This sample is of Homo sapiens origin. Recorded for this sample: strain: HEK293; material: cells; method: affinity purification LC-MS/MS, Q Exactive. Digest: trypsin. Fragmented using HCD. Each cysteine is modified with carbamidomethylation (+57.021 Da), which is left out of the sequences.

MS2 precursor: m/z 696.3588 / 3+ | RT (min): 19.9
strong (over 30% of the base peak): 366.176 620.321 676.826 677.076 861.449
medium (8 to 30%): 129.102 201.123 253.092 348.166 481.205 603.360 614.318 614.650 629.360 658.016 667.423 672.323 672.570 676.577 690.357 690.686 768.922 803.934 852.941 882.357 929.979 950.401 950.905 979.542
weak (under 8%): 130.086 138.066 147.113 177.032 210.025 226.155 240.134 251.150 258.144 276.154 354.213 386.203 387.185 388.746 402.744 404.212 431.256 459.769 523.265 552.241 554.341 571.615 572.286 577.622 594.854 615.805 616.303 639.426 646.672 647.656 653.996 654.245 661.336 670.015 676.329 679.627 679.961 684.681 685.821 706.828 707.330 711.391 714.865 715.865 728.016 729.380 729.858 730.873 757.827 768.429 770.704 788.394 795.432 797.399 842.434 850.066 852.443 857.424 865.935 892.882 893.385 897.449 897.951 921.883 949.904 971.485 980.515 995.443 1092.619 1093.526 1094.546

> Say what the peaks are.
y1 +K 147.113, y2 +E 276.154, y3 +Q 404.212, y5 +PK 629.360, y8 +GRH 979.542, y9 +I 1092.619, y10++ +L 603.360, y12++ +TD 711.391, y14++ +AN 803.934, y15++ +D 861.449, y16++ +H 929.979, y16+++ 620.321, y17+++ +L 658.016, b3 +DLH 366.176, b4 +D 481.205, b5 +A 552.241, b8 +NTD 882.357, b9 +L 995.443, b13++ 729.858, b15++ +PK 842.434, y1-H2O 129.102, y1-NH3 130.086, y2-H2O 258.144, y3-H2O 386.203, y3-NH3 387.185, y14-NH3++ 795.432, y15-H2O++ 852.443, y15-NH3++ 852.941, b3-H2O 348.166, b16-H2O++ 897.449, b16-NH3++ 897.951, a2 201.123, precursor-H2O+++ 690.357, precursor-NH3+++ 690.686, int PKQ 354.213

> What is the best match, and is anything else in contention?
DLHDANTDLIGRHPKQEK
ID confidence: 0.99